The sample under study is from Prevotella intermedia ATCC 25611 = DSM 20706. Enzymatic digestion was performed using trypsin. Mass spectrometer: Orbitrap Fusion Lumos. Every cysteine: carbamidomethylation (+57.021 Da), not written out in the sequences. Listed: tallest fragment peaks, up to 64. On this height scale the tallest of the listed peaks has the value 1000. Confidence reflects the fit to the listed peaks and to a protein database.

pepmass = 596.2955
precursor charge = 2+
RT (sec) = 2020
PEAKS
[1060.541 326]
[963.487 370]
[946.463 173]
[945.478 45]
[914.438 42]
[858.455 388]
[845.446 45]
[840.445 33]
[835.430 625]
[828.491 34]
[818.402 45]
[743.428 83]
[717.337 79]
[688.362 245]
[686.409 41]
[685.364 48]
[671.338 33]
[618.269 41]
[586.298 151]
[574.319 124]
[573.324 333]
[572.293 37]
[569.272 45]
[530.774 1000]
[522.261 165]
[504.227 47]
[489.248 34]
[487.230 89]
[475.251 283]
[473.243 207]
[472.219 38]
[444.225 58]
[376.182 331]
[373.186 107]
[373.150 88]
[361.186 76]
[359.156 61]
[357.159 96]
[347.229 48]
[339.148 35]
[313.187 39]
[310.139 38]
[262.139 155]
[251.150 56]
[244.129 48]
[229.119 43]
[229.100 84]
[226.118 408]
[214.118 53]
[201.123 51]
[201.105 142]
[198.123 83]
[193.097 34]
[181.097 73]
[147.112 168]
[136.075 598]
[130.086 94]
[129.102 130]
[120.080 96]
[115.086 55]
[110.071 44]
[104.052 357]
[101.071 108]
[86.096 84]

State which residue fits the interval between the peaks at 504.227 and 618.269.
Taking the difference yields 114.042, in agreement with asparagine (N), residue mass 114.043.

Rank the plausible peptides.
{"MPQFNVVNDK": "near certain"}

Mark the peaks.
y9++ (530.77), y7 (835.43), internal PQ (226.12), y8 (963.49), imm. M (104.05), y3 (376.18), y9 (1060.54), y4 (475.25), y6 (688.36), y8-H2O++ (473.24), y8-NH3 (946.46), y1 (147.11), y9-NH3++ (522.26), y2 (262.14), internal PQFNV (586.30), a2 (201.11), y1-H2O (129.10), y5 (574.32), imm. Q (101.07), internal PQF (373.19), imm. F (120.08), b3 (357.16), y1-NH3 (130.09), internal PQFN (487.23), b2 (229.10), internal PQ-CO (198.12), b6 (717.34), internal FNV (361.19), y3-NH3 (359.16), internal NV (214.12), y2-H2O (244.13), internal PQFNVV (685.36), b4 (504.23), y7-NH3 (818.40), y8-H2O (945.48), b5 (618.27), internal NVV (313.19), b3-H2O (339.15), internal QFNV (489.25), y6-NH3 (671.34)

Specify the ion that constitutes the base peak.
At m/z 530.774 the ion is y9++, which denotes the last 9 residues (PQFNVVNDK), charge 2+.